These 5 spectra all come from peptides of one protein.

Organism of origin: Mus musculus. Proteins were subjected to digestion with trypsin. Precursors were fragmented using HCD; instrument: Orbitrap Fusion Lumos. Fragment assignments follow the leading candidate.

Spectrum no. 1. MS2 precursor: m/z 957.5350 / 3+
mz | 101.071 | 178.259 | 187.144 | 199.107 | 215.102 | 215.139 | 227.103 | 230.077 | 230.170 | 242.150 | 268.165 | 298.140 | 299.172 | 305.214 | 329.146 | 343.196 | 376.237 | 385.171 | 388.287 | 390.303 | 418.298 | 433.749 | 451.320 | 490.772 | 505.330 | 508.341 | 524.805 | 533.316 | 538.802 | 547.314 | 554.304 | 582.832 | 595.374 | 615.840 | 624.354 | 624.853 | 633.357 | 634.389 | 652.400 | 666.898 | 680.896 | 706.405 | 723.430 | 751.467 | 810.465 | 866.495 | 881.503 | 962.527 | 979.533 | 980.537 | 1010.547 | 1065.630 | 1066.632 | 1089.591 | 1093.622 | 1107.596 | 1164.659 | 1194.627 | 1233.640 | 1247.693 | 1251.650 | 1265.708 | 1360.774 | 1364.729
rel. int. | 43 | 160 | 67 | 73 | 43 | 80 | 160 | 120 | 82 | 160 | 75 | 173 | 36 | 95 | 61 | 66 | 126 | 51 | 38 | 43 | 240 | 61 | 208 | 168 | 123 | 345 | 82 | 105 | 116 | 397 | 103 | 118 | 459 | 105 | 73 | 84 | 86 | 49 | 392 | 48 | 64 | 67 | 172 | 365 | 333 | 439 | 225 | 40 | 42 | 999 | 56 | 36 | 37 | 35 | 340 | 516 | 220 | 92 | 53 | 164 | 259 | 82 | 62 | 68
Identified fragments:
980.537 b_6
1107.596 y_8
595.374 y_3
866.495 b_5
652.400 b_3
751.467 b_4
508.341 y_2
1093.622 b_7
810.465 y_5
1251.650 y_10
418.298 b_1
881.503 y_6
1164.659 b_8
451.320 y_1
298.140 int(PEA)
723.430 y_4
1247.693 b_9-H2O
242.150 int(LQ)
227.103 int(PE)
505.330 b_2
230.077 int(DN)
554.304 y_8 2+
305.214 intact tag
1194.627 y_9
1265.708 b_9
215.139 int(TL)
199.107 int(PE-CO)
1364.729 y_11
187.144 int(TL-CO)
706.405 y_4-NH3
343.196 int(TLQ)
1360.774 b_10-H2O
329.146 int(VDN)
1010.547 y_7
1233.640 y_10-H2O
385.171 int(SPEA)
634.389 b_3-H2O
390.303 a_1
215.102 int(VD)
101.071 immonium Q
962.527 b_6-H2O
1066.632 a_7 M+1
1065.630 a_7
299.172 int(NIA)
1089.591 y_8-H2O
Proposed peptides:
  [TMTpro]-ISFVDNIATLQLGSPEASQSGK[TMTpro] [secure]

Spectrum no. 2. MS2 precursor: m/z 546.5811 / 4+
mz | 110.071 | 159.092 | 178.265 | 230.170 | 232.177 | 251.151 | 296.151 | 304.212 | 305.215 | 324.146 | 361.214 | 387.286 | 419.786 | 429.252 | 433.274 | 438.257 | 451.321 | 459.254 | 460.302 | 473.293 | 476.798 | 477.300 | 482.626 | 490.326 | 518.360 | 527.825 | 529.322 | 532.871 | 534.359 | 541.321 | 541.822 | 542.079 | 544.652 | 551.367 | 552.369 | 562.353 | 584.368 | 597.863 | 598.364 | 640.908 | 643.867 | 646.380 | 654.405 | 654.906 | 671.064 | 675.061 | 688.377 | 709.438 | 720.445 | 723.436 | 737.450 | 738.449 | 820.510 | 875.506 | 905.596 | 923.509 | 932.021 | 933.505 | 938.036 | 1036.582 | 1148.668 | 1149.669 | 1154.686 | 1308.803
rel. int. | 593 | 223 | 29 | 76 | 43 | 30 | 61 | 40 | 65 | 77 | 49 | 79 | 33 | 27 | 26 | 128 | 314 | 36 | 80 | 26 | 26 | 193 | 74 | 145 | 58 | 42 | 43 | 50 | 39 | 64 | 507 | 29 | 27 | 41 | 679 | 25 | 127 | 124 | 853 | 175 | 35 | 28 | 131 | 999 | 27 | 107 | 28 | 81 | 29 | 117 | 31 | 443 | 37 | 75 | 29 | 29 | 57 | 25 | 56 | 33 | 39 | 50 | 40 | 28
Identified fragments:
654.906 b_6 2+
598.364 b_5 2+
552.369 y_2
110.071 immonium H
541.822 b_4 2+
738.449 y_3
451.321 y_1
159.092 immonium W
477.300 b_3 2+
438.257 y_4 2+
723.436 b_7 2+
324.146 int(HW)
875.506 y_4
482.626 b_7 3+
305.215 intact tag
296.151 int(HW-CO)
361.214 y_3-NH3 2+
534.359 y_2-H2O
419.786 b_2 2+
251.151 int(LH)
542.079 prec-H2O 4+
720.445 y_3-H2O
1308.803 b_6
544.652 b_8 3+
429.252 y_4-H2O 2+
Proposed peptides:
  [TMTpro]-TK[TMTpro]DELLHWTK[TMTpro] [secure]

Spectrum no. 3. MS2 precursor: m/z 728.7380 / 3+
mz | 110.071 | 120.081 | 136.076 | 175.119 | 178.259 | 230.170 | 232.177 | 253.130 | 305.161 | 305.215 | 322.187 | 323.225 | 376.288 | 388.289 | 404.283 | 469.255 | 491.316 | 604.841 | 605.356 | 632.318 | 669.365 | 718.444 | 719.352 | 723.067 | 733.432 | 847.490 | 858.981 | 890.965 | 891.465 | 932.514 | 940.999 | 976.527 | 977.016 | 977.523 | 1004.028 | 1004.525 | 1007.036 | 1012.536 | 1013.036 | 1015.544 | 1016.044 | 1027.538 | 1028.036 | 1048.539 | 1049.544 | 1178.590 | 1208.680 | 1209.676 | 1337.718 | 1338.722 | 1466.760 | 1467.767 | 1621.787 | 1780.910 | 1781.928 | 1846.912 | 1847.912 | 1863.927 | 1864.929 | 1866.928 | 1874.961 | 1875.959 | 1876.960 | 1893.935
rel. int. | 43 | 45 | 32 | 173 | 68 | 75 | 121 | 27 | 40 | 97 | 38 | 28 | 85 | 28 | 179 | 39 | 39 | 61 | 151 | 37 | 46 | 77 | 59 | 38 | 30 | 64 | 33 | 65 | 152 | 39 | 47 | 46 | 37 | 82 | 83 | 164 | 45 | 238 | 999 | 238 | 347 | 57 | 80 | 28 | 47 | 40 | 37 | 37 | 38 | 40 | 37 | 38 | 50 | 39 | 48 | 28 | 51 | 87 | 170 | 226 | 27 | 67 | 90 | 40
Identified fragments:
1015.544 b_7-H2O
404.283 b_1
175.119 y_1
605.356 b_3
305.215 intact tag
376.288 a_1
718.444 b_4
890.965 y_12 2+
847.490 b_5
604.841 y_7 2+
719.352 y_5
1781.928 y_12 M+1
976.527 b_6
669.365 y_8 2+
120.081 immonium F
305.161 y_2-NH3
1338.722 y_8 M+1
469.255 y_3
491.316 b_2
1780.910 y_12
1467.767 y_9 M+1
1337.718 y_8
723.067 prec-NH3 3+
322.187 y_2
1209.676 y_7 M+1
1466.760 y_9
1208.680 y_7
632.318 y_4
136.076 immonium Y
733.432 b_8 2+
Proposed peptides:
  [TMTpro]-VSNLEEGK[TMTpro]SYFFR [secure]

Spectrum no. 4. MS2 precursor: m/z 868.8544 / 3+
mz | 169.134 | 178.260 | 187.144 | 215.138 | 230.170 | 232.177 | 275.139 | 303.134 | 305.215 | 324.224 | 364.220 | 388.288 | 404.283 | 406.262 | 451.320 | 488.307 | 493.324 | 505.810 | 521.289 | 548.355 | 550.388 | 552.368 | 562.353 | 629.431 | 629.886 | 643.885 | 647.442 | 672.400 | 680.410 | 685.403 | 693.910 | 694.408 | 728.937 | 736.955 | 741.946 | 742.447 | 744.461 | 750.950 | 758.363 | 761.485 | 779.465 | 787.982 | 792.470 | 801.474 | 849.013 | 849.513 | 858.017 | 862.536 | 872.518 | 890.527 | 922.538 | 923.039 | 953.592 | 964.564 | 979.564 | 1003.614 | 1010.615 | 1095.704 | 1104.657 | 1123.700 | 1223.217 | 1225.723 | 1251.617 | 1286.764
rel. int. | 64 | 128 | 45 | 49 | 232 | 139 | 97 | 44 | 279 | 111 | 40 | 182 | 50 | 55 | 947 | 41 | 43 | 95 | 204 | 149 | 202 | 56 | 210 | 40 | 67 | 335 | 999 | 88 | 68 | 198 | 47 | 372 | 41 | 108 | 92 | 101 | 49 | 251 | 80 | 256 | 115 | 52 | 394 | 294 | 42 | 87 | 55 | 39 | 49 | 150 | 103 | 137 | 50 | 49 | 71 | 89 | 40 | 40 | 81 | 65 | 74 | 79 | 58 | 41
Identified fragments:
647.442 y_3
451.320 y_1
792.470 b_9-H2O 2+
694.408 b_7 2+
643.885 b_6 2+
801.474 b_9 2+
305.215 intact tag
761.485 y_4
750.950 b_8 2+
562.353 b_5 2+
521.289 b_2
550.388 y_2
685.403 b_7-H2O 2+
890.527 y_5
923.039 b_11 2+ M+1
324.224 y_3 2+
922.538 b_11 2+
742.447 b_8-H2O 2+ M+1
505.810 b_4 2+
741.946 b_8-H2O 2+
1003.614 y_6
1104.657 y_7
979.564 b_12 2+
1123.700 b_5
858.017 b_10 2+
406.262 b_1
953.592 b_3
215.138 int(TL)
872.518 y_5-H2O
744.461 y_4-NH3
187.144 int(TL-CO)
849.013 b_10-H2O 2+
1286.764 b_6
1095.704 a_5
1010.615 b_4
629.431 y_3-H2O
Proposed peptides:
  [TMTpro]-TDK[TMTpro]GIYTLTLENPVK[TMTpro] [secure]

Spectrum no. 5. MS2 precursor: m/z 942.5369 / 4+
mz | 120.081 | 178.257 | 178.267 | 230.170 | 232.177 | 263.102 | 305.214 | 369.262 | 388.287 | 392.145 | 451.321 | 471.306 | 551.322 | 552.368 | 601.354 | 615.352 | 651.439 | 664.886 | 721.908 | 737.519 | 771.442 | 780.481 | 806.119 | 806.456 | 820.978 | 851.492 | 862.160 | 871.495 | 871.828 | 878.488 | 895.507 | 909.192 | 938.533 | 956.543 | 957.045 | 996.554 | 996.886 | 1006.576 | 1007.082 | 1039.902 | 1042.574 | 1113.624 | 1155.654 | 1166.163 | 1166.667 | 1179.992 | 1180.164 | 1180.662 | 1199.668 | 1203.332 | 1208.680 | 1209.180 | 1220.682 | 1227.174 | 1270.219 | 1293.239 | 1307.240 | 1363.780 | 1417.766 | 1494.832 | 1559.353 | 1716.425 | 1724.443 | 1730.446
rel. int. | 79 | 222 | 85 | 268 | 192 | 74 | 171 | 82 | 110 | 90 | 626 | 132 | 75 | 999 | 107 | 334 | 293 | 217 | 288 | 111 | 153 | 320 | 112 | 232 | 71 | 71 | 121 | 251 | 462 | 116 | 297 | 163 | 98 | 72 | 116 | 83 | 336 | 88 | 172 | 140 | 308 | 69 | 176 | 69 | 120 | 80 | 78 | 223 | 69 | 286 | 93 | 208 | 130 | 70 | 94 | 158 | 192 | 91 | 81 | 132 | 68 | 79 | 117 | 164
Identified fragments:
552.368 y_2
451.321 y_1
871.828 b_19 3+ M+1
615.352 b_5 2+
780.481 y_4
1042.574 y_6
895.507 y_5
651.439 y_3
721.908 b_7 2+
871.495 b_19 3+
806.456 b_17 3+ M+1
664.886 b_6 2+
1209.180 b_17 2+ M+1
1155.654 y_7
1007.082 y_16 2+ M+1
305.214 intact tag
909.192 b_20 3+
771.442 b_8 2+
471.306 b_3 2+
957.045 b_11 2+ M+1
878.488 b_10 2+
806.119 b_17 3+
737.519 b_1
1208.680 b_17 2+
392.145 int(FDE)
1006.576 y_16 2+
996.554 b_22 3+
369.262 b_1 2+
120.081 immonium F
1180.164 b_16 2+
551.322 b_4 2+
263.102 int(FD)
956.543 b_11 2+
851.492 y_13 2+
820.978 b_9 2+
1113.624 y_18 2+
1199.668 b_17-H2O 2+
Proposed peptides:
  [TMTpro]-K[TMTpro]GFC[Carbamidomethyl]QVNVVDRPGPPVGPVIFDEVTK[TMTpro] [secure]

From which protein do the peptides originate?
Titin (Ttn, A2ASS6).